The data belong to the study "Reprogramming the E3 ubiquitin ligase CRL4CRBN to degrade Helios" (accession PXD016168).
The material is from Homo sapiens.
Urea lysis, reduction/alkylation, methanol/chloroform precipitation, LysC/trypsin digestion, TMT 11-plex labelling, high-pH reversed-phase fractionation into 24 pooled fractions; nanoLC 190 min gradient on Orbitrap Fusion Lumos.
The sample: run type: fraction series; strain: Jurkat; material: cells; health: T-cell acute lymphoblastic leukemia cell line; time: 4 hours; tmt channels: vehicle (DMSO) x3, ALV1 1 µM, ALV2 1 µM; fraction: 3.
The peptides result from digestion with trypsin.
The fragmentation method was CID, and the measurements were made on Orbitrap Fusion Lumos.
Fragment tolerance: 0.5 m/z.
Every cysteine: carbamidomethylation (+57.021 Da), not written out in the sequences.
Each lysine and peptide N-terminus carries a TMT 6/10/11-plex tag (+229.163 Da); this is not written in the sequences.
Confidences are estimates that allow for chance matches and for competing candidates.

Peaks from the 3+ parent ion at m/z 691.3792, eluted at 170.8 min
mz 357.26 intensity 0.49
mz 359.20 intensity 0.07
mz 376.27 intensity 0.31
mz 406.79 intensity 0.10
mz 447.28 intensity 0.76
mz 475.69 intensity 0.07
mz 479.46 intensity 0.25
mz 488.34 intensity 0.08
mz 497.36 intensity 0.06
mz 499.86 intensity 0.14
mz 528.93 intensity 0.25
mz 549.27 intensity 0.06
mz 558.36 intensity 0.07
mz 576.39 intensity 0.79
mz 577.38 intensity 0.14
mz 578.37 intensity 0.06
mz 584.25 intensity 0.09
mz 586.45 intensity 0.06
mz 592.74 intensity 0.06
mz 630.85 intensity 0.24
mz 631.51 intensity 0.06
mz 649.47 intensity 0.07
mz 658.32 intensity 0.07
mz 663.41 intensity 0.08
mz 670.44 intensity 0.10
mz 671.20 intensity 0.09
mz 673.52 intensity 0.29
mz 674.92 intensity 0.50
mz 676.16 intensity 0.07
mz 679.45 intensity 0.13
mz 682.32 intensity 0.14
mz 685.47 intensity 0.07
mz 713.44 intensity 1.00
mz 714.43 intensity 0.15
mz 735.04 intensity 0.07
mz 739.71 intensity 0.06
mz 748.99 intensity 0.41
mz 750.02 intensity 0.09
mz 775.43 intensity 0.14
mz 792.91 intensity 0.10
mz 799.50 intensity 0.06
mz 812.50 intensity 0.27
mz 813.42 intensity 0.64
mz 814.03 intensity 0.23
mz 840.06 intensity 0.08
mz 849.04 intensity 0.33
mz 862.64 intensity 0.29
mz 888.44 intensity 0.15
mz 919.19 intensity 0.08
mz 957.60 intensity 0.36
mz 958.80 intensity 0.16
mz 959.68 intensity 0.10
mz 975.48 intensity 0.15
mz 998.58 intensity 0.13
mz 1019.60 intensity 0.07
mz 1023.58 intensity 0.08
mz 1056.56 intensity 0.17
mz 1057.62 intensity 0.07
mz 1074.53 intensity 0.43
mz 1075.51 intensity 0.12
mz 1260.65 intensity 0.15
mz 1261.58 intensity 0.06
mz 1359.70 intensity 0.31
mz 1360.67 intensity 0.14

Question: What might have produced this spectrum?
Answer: EETWLSVWVHEAK
Certainty: 0.99

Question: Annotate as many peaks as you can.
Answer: 376.27 is y1; 447.28 is y2; 576.39 is y3; 713.44 is y4; 357.26 is y4++; 812.50 is y5; 406.79 is y5++; 998.58 is y6; 499.86 is y6++; 549.27 is y7++; 592.74 is y8++; 649.47 is y9++; 792.91 is y11++; 775.43 is b4; 888.44 is b5; 975.48 is b6; 1074.53 is b7; 1260.65 is b8; 630.85 is b8++; 1359.70 is b9; 748.99 is b10++; 813.42 is b11++; 849.04 is b12++; 558.36 is y3-H2O; 479.46 is b6-H2O++; 1056.56 is b7-H2O; 840.06 is b12-H2O++; 488.34 is b2 or b6++; 528.93 is b7-H2O++ or y11+++; 685.47 is precursor-H2O+++; 577.38 is y3 isotope; 714.43 is y4 isotope; 1057.62 is b7-H2O isotope; 1075.51 is b7 isotope; 1261.58 is b8 isotope; 1360.67 is b9 isotope